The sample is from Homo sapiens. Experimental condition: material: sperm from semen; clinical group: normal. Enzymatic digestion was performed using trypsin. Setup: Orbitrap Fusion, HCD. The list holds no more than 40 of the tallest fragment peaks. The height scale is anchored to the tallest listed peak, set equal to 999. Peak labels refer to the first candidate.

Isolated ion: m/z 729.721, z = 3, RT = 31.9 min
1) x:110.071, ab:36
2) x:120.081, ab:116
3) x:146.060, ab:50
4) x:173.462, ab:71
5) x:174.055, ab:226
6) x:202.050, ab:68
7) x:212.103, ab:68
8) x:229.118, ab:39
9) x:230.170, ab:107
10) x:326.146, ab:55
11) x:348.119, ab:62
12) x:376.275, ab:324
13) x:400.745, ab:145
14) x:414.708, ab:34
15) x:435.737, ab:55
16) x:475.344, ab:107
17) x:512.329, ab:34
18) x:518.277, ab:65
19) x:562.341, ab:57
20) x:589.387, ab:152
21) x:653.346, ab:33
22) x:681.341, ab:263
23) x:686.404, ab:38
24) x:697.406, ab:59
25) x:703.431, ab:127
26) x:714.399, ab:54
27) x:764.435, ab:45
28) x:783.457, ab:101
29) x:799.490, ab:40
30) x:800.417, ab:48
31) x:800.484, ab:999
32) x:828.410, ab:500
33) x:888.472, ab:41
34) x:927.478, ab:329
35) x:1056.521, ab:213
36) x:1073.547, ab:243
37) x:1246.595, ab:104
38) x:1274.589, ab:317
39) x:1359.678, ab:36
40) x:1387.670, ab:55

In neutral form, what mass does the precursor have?
2186.141 Da, the result of (m/z minus 1.00728) times 3.

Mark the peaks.
376.275 [y1 +K[TMT6plex]], 475.344 [y2 +V], 589.387 [y3 +N], 703.431 [y4 +N], 800.484 [y5 +P], 400.745 [y5²⁺], 518.277 [b3 +[TMT6plex]-NSS], 681.341 [b4 +Y], 828.410 [b5 +F], 927.478 [b6 +V], 1056.521 [b7 +E], 1274.589 [b8 +W[Dioxidation]], 1387.670 [b9 +I], 686.404 [y4-NH3], 783.457 [y5-NH3], 653.346 [a4], 800.417 [a5], 1246.595 [a8], 1359.678 [a9], 212.103 [int PN], 229.118 [int VE], 326.146 [int PNN], 348.119 [int EW[Dioxidation]], 120.081 [F immonium], 230.170 [tag ion]

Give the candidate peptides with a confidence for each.
[TMT6plex]-NSSYFVEW[Dioxidation]IPNNVK[TMT6plex]
How sure: 90%

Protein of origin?
Tubulin beta-3 chain (TUBB3, Q13509), residues 337 to 350 (not unique: other genes encoding it, 6).